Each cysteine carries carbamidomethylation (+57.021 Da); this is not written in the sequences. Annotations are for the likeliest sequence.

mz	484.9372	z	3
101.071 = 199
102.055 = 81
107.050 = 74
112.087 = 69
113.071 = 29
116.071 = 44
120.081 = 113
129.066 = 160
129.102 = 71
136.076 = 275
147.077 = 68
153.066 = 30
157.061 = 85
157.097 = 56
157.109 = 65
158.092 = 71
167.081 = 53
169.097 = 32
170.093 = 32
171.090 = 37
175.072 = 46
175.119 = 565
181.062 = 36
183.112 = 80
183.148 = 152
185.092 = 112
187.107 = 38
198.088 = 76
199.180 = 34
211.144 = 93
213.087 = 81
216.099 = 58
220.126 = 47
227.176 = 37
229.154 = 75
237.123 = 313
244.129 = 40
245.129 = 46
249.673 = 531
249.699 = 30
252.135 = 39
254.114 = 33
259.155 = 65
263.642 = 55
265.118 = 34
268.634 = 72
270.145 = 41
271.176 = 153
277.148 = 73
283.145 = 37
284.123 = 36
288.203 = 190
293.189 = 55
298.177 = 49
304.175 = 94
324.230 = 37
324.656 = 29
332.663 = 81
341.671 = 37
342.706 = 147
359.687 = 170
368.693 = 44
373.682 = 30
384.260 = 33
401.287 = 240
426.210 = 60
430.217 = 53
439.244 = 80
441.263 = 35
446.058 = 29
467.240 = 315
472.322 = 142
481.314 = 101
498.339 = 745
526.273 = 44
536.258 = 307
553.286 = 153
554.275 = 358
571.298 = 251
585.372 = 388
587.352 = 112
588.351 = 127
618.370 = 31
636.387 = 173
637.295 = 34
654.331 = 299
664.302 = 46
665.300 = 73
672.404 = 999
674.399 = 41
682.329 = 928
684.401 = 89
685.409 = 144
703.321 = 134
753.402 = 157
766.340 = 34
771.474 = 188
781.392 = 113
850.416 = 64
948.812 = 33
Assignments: y1+ 175.119, y2+ 288.203, y3+ 401.287, y4+ 498.339, y4++ 249.673, y5+ 585.372, y5++ 293.189, y6+ 672.404, y7+ 771.474, b2+ 304.175, b3+ 467.240, b4+ 554.275, b5+ 682.329, b5++ 341.671, b6+ 781.392, y1-H2O+ 157.109, y1-NH3+ 158.092, y2-NH3+ 271.176, y3-NH3+ 384.260, y4-NH3+ 481.314, y8-H2O++ 441.263, b4-H2O+ 536.258, b4-H2O++ 268.634, b5-NH3+ 665.300, b5-H2O++ 332.663, b7-H2O+ 850.416, b7-NH3++ 426.210, a3+ 439.244, a5+ 654.331, a6+ 753.402, SS-CO internal 147.077, SS-H2O internal 157.061, SP-CO internal 157.097, SP-H2O internal 167.081, VS-H2O internal 169.097, SS internal 175.072, PL-CO internal 183.148, SP internal 185.092, VS internal 187.107, SQ-H2O internal 198.088, LL-CO internal 199.180, PL internal 211.144, SQ internal 216.099, LL internal 227.176, SPL internal 298.177, PLL internal 324.230, immonium Q 101.071, immonium R-NH3 112.087, immonium F 120.081, immonium Y 136.076
Candidate: RFYSQVSSPLLR - 99%
Modified residues: none
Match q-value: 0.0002
Neutral mass: 1451.790 Da
Order not fixed by the main ion series: R1-F2

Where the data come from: This sample is of Salmo salar origin. The sample: material: blood serum. Proteolysis was carried out with trypsin. Instrument = Q Exactive; fragmentation = HCD.